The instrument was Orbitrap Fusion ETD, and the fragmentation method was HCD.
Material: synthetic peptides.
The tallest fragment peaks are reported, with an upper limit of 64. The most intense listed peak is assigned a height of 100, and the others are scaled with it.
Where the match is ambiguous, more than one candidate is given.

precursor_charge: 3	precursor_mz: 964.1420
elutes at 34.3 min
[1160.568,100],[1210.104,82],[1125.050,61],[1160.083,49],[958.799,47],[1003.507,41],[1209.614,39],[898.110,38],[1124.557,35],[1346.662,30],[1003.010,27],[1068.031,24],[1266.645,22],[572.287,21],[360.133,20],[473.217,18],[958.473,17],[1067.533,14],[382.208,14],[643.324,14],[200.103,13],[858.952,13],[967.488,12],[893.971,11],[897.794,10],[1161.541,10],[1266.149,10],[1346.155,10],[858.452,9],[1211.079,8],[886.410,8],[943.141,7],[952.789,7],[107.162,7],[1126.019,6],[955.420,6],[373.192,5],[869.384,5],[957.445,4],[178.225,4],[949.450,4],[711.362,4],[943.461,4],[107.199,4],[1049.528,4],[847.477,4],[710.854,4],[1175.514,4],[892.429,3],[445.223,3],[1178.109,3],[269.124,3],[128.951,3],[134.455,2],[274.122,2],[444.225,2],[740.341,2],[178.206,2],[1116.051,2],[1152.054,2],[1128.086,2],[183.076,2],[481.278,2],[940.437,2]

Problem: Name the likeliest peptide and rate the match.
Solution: AQC(cam)IVANEAM(ox)APVVNSAVSDC(cam)PTLKTK
Confidence in the match: confident, 99%

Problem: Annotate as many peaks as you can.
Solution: {"847.48": "y7", "1049.53": "y9", "710.85": "y13++", "858.45": "y16++", "893.97": "y17++", "967.49": "y18++", "1003.01": "y19++", "1067.53": "y20++", "1124.56": "y21++", "1160.08": "y22++", "1209.61": "y23++", "1266.15": "y24++", "1346.16": "y25++", "200.10": "b2", "360.13": "b3", "473.22": "b4", "572.29": "b5", "643.32": "b6", "886.41": "b8", "957.45": "b9", "1175.51": "b11", "1116.05": "y21-NH3++", "183.08": "b2-NH3", "740.34": "b7-NH3", "869.38": "b8-NH3", "445.22": "a4", "958.47": "p-NH3+++", "373.19": "internal C(cam)IV", "444.23": "internal C(cam)IVA", "711.36": "y13++ M+1", "858.95": "y16++ M+1", "958.80": "p-NH3+++ M+1", "1003.51": "y19++ M+1", "1068.03": "y20++ M+1", "1125.05": "y21++ M+1", "1160.57": "y22++ M+1", "1210.10": "y23++ M+1", "1266.65": "y24++ M+1", "1346.66": "y25++ M+1"}

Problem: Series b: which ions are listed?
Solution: b2, b3, b4, b5, b6, b8, b9 and b11.

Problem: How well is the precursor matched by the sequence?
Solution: Taking 964.1418 as the calculated m/z, the error equals +0.2 ppm.

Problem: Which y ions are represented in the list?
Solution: y7, y9, y13, y16, y17, y18, y19, y20, y21, y22, y23, y24 and y25.

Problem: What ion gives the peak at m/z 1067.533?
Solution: m/z 1067.533 represents y20++, namely the last 20 residues (EAMAPVVNSAVSDCPTLKTK), charge 2+.